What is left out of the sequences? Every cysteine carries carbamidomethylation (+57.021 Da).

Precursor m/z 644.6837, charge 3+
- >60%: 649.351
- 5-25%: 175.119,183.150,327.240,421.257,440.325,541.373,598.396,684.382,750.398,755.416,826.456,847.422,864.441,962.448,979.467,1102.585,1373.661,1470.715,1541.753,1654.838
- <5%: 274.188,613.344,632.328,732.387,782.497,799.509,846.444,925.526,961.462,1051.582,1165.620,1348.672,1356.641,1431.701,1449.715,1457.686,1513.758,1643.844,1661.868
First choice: unassigned
Neutral mass: 1931.029 Da

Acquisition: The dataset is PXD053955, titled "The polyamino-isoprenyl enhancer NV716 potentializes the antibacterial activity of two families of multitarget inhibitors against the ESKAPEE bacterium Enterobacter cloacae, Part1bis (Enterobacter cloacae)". The specimen is from Enterobacter cloacae. Recorded for this sample: strain: ATCC 23355; material: cell lysate; extract: streptavidin enrichment of click-labelled proteins. Digestion enzyme: trypsin. The spectra were recorded on Q Exactive Plus. Processing: isotope clusters collapsed and converted to charge 1; other peaks left as measured.